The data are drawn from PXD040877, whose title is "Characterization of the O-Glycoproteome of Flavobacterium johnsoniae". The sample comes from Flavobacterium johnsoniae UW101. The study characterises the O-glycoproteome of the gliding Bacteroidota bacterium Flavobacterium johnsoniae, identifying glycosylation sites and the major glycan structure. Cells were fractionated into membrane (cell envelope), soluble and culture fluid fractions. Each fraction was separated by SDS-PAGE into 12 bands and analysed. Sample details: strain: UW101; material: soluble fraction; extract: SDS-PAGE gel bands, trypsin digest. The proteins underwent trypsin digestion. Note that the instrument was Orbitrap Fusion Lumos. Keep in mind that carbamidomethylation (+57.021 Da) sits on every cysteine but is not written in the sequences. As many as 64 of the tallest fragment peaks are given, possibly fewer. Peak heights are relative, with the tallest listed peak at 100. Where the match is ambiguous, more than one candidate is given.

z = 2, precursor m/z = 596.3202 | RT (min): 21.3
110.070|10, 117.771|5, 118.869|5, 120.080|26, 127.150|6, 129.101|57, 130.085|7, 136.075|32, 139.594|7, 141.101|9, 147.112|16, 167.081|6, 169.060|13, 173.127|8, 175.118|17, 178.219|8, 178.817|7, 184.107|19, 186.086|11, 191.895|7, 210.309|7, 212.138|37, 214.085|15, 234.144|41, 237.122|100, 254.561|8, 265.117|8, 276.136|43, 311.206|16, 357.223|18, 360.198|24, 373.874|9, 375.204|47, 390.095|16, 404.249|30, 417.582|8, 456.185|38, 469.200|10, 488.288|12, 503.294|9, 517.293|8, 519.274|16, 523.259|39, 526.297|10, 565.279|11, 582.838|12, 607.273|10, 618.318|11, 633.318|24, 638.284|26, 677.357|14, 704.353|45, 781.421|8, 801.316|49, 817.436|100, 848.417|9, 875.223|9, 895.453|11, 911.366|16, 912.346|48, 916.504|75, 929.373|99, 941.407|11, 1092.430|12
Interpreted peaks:
129.101: y_1-H2O
130.085: y_1-NH3
147.112: y_1
212.138: b_2-CH4SO
234.144: y_2
276.136: b_2
311.206: b_3-CH4SO
375.204: b_3
404.249: y_4
488.288: b_4
519.274: y_5
633.318: y_6
704.353: y_7
781.421: b_8-CH4SO
817.436: y_8
916.504: y_9
First choice: M[+15.9949]KVLANDGISK, 99%
Mods: oxidation on M1
Molecular formula: C50H90N14O17S
Calculated monoisotopic mass: 1190.6329 Da
Explained intensity: 40%
Bonds covered: 8 of 10
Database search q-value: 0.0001
Protein: D-isomer specific 2-hydroxyacid dehydrogenase, NAD-binding (Fjoh_2461, A5FH27)
Residues: 1-11
Neutral mass: 1190.626 Da
Residues the ladder does not order: M1-K2, G8-I9